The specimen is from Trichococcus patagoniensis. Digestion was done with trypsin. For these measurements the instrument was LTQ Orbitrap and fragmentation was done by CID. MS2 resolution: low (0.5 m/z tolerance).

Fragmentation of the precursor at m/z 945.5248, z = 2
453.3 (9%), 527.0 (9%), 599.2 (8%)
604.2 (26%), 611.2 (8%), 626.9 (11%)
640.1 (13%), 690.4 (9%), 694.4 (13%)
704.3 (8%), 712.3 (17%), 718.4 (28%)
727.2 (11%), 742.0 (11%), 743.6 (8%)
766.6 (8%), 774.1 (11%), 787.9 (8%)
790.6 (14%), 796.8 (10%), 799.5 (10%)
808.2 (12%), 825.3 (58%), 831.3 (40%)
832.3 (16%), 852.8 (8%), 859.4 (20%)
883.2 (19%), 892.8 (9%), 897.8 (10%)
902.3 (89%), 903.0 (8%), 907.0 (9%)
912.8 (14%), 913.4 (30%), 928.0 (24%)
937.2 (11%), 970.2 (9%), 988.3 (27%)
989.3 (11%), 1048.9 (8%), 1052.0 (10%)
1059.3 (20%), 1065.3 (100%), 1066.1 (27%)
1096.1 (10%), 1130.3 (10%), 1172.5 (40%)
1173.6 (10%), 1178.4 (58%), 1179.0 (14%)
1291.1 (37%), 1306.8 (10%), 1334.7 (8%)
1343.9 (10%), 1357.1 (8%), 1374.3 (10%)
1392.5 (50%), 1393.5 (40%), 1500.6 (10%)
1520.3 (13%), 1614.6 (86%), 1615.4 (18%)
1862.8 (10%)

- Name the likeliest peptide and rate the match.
  1) ANLAKTLLYAINGGVDEK - 99%

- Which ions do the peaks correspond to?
  604.2 [y6], 718.4 [y7], 831.3 [y8], 902.3 [y9], 1065.3 [y10], 1178.4 [y11], 1392.5 [y13], 852.8 [y16(2+)], 599.2 [b6], 712.3 [b7], 825.3 [b8], 988.3 [b9], 1059.3 [b10], 1172.5 [b11], 1614.6 [b16], 694.4 [b7-18], 808.2 [b8-17], 832.3 [y8 M+1], 989.3 [b9 M+1], 1066.1 [y10 M+1], 1173.6 [b11 M+1], 1393.5 [y13 M+1], 1615.4 [b16 M+1]

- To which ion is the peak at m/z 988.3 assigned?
  The ion b9 accounts for m/z 988.3: the first 9 residues (ANLAKTLLY), charge 1+.